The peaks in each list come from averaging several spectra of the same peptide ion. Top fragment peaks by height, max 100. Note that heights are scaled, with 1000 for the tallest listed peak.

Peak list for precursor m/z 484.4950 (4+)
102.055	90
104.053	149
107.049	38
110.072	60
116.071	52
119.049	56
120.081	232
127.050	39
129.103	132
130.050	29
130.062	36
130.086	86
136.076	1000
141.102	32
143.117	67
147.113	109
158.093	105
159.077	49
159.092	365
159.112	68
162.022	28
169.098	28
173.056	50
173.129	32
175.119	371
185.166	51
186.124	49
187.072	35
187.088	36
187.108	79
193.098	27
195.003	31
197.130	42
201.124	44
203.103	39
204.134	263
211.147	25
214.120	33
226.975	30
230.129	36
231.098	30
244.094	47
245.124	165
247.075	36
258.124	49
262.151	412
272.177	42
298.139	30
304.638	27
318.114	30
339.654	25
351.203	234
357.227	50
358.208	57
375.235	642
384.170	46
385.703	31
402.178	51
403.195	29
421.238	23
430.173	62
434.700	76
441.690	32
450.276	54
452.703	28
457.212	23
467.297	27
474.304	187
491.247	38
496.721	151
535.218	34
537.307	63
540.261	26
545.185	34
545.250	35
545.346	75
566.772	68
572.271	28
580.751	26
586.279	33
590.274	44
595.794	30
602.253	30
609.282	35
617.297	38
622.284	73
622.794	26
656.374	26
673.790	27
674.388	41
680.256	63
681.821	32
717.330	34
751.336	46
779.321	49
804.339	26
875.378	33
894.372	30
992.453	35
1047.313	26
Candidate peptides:
* GDAWIDVVNPATEAVISR plus a sodium ion in place of a proton (+21.982 Da), site not determined: 0.99
Protein match: Lactaldehyde dehydrogenase (aldA, P25553); Protein positions: 20-37; Organism: Escherichia coli
What each peak is:
- 375.235: y3
- 262.151: y2
- 175.119: y1
- 159.092: Imm-W
- 474.304: y4
- 245.124: y2-NH3
- 158.093: y1-NH3
- 102.055: Imm-E
- 545.346: y5
- 430.173: b4
- 358.208: y3-NH3
- 402.178: a4
- 357.227: y3-H2O
- 173.056: b2
- 244.094: b3
- 674.388: y6
- 992.453: b9
- 656.374: y6-H2O

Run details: The sample is from Escherichia coli. These are HCD spectra.